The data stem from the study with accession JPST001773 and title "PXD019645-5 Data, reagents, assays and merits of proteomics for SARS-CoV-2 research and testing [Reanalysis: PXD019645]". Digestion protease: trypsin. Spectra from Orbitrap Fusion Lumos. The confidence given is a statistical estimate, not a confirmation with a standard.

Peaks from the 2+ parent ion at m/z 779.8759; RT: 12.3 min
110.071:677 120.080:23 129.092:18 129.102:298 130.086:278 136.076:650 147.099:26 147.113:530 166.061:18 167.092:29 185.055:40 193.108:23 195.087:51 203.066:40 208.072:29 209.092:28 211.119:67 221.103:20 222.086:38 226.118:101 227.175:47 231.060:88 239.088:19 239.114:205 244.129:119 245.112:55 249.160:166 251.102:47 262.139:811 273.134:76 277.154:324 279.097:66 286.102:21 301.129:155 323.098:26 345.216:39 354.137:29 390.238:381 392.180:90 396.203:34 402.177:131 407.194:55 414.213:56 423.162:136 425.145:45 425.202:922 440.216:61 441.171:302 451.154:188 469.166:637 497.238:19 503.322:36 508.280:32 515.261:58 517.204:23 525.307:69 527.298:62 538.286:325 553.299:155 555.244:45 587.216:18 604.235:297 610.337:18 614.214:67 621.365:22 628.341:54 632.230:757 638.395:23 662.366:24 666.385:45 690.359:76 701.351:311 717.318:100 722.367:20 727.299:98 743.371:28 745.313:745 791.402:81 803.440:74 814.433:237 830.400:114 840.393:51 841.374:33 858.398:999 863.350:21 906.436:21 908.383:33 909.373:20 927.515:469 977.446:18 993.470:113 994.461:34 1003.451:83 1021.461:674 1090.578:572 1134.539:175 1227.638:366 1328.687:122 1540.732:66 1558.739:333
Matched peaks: 147.11 y1 +K | 262.14 y2 +D | 425.20 y3 +Y | 538.29 y4 +I | 701.35 y5 +Y | 814.43 y6 +L | 927.52 y7 +L | 1090.58 y8 +Y | 1227.64 y9 +H | 1328.69 y10 +T | 722.37 y11(2+) +D | 231.06 b2 +DD | 469.17 b4 +TH | 632.23 b5 +Y | 745.31 b6 +L | 858.40 b7 +L | 1021.46 b8 +Y | 1134.54 b9 +I | 129.10 y1-H2O | 130.09 y1-NH3 | 244.13 y2-H2O | 245.11 y2-NH3 | 407.19 y3-H2O | 451.15 b4-H2O | 614.21 b5-H2O | 727.30 b6-H2O | 840.39 b7-H2O | 1003.45 b8-H2O | 203.07 a2 | 441.17 a4 | 604.24 a5 | 717.32 a6 | 830.40 a7 | 993.47 a8 | 1558.74 precursor | 211.12 int. TH-CO | 221.10 int. TH-H2O | 227.18 int. LL | 239.11 int. TH | 249.16 int. YL-CO | 251.10 int. YD-CO | 273.13 int. HY-CO | 277.15 int. YL | 279.10 int. YD | 301.13 int. HY | 354.14 int. DTH | 390.24 int. YLL | 392.18 int. IYD | 402.18 int. THY | 414.21 int. HYL | 440.22 int. YIY | 503.32 int. LLYI | 515.26 int. THYL | 517.20 int. DTHY | 527.30 int. HYLL | 553.30 int. YLLY | 555.24 int. YIYD | 110.07 imm. H | 136.08 imm. Y
Top candidate: DDTHYLLYIYDK [99%]
Molecular formula: C73H103N15O23 | Theoretical neutral mass: 1557.7351 Da | Precursor mass error: +1.4 ppm | Bonds covered: 11 of 11 | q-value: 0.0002 | Order not fixed by the main ion series: none